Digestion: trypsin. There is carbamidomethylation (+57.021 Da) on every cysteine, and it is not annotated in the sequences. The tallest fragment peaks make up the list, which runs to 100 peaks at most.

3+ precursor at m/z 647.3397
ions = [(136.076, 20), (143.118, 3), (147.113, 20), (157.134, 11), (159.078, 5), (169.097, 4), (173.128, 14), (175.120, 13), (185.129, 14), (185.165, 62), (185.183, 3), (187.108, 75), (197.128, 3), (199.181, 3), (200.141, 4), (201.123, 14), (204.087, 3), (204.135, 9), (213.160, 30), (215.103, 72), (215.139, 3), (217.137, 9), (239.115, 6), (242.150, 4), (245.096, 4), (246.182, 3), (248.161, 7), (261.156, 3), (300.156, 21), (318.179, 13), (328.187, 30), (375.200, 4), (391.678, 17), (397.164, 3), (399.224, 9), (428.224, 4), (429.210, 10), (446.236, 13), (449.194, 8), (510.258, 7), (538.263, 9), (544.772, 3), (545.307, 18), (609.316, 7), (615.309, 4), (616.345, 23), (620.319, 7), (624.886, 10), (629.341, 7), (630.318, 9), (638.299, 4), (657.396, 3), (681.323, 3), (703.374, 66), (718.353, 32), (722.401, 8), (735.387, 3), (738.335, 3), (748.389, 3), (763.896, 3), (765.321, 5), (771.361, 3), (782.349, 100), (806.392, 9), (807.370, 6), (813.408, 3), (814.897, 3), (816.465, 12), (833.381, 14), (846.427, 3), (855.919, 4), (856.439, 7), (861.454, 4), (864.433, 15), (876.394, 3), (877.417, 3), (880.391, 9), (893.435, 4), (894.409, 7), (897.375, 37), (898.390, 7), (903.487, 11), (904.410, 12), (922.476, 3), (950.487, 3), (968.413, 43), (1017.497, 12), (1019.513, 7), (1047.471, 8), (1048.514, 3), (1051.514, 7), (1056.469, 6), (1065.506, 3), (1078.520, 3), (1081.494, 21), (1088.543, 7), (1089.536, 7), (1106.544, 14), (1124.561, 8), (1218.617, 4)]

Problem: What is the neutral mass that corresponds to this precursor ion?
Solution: The m/z less the proton mass (1.00728), all multiplied by 3, is 1938.997 Da.

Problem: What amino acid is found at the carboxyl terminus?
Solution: K, that is, lysine.

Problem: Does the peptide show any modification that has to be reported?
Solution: No modifications to list.

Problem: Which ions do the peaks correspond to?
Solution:
y1 +K	147.113
y2 +G	204.135
y3 +N	318.179
y4 +Q	446.236
y5 +V	545.307
y6 +A	616.345
y7 +S	703.374
y8 +I	816.465
y9 +S	903.487
y13	1218.617
y16 2+ +CHL	814.897
y17 2+ +V	864.433
b2 +VI	213.160
b5 +VCH	609.316
b6 +L	722.401
b9 +GNG	950.487
b11 +SS	1124.561
y2-NH3	187.108
y4-H2O	428.224
y4-NH3	429.210
y6-NH3 2+	300.156
y16-NH3 2+	806.392
y17-NH3 2+	855.919
b10-H2O	1019.513
b10-H2O 2+	510.258
b11-H2O	1106.544
a2	185.165
int VCH	397.164

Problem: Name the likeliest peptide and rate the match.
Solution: VIVCHLGNGSSISAVQNGK
Confidence in the match: almost certain
Alternatives: -
Probable co-eluting peptide: DVLADPM(+15.99)YNNK/2 at m/z 648.30, with b2 215.103, y2 261.156, b3 328.187, y3 375.200, b4 399.224, y4 538.263, y6 782.349, y7 897.375, y8 968.413, y9 1081.494